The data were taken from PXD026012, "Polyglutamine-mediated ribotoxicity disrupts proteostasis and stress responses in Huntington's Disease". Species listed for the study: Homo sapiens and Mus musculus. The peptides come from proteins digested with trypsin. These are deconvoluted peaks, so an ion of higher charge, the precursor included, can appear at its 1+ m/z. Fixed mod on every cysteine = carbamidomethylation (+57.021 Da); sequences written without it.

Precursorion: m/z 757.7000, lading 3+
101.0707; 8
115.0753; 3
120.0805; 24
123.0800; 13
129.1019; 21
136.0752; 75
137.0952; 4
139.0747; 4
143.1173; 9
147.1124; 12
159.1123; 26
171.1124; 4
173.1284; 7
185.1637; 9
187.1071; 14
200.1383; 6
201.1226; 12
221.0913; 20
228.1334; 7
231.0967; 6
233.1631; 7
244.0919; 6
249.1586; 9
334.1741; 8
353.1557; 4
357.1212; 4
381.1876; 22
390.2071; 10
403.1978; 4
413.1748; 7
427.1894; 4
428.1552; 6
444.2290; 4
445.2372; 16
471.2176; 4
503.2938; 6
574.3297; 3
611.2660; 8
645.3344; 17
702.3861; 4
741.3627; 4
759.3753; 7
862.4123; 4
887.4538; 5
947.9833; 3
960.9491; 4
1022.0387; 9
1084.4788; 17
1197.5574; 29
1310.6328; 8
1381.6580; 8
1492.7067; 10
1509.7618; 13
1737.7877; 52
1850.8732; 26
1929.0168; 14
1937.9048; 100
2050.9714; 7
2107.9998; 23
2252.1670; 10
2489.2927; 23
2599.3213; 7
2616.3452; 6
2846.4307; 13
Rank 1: unassigned